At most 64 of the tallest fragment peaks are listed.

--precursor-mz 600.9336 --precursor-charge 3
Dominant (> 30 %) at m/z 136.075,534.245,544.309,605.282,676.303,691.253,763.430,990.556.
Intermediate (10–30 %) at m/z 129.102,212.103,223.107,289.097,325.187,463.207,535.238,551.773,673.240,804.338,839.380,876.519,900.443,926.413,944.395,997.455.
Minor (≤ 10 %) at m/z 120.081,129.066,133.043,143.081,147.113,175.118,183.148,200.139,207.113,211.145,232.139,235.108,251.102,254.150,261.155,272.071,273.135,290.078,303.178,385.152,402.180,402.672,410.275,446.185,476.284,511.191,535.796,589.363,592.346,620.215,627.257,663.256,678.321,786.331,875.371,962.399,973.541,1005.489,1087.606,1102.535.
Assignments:
ion	m/z
y1 +R	175.118
y2 +G	232.139
y3 +A	303.178
y4 +C(cam)	463.207
y5 +A	534.245
y6 +A	605.282
y8 +YA	839.380
y9 +S	926.413
y10 +A	997.455
b2 +EC(cam)	290.078
b5 +LC(cam)G	620.215
b6 +A	691.253
b7 +L	804.338
b8 +A	875.371
b9 +S	962.399
y4-NH3	446.185
b2-H2O	272.071
b3-H2O	385.152
b6-H2O	673.240
b7-H2O	786.331
b9-H2O	944.395
a6	663.256
internal GA	129.066
internal AA	143.081
internal YA-CO	207.113
internal SY-CO	223.107
internal YA	235.108
internal SY	251.102
internal C(cam)GA	289.097
internal LC(cam)GA	402.180
Imm-C(cam)	133.043
Imm-Y	136.075
Shortlist: {"EC(cam)LC(cam)GALASYAAAC(cam)AGR": "almost certain"}
Modified residues: carbamidomethylation on C2, carbamidomethylation on C4 and carbamidomethylation on C14 | Theoretical neutral mass: 1799.7753 Da | Error: +2.0 ppm | Explained intensity: 53% | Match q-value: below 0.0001 | From protein: von Willebrand factor (VWF, P04275) | Residues: 620-636 | Taxon: Homo sapiens | Neutral mass: 1799.779 Da | Residues the ladder does not order: E1-C2, L3-G5, Y10-A11

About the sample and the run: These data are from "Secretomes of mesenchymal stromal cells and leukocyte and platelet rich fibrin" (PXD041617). Sample from Homo sapiens. Digestion: trypsin. For these measurements the instrument was LTQ Orbitrap Elite and fragmentation was done by HCD.